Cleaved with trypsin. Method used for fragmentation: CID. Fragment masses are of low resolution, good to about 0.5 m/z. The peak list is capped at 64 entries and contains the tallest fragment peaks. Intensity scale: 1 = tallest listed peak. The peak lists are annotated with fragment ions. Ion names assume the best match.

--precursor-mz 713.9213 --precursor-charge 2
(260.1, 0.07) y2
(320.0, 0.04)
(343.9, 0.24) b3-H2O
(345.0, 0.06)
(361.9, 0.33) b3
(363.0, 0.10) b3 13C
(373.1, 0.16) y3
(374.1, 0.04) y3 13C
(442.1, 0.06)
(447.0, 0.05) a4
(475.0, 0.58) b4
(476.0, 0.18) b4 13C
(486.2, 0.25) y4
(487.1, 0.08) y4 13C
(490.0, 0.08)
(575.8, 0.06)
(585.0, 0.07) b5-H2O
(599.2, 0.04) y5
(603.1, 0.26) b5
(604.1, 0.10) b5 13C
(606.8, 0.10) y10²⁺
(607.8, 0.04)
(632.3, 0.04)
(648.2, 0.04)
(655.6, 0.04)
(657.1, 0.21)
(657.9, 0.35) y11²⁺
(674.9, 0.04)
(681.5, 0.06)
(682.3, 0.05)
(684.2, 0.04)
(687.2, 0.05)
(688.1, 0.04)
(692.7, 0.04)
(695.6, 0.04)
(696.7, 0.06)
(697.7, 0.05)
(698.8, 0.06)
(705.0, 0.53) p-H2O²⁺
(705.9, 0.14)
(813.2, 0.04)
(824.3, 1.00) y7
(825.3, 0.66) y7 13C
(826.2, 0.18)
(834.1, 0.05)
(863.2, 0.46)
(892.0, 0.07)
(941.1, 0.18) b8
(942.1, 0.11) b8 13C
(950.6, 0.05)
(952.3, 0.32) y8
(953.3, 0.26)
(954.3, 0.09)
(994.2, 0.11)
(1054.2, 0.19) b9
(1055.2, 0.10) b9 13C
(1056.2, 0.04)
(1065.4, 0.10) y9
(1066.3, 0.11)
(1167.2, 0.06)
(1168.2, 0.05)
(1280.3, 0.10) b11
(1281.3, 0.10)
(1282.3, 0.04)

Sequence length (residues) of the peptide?
It has 12 residues.

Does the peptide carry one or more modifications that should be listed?
Yes; acetylation on the N-terminus and oxidation on M3.

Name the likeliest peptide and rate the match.
1. [Acetyl]-ATM[Oxidation]LQPQIILLK (confidence 0.99)

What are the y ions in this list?
y2, y3, y4, y5, y7, y8, y9, y10 and y11.

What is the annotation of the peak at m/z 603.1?
Ion b5 is the peak at m/z 603.1: the first 5 residues (ATMLQ), charge 1+.

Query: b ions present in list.
b3, b4, b5, b8, b9 and b11.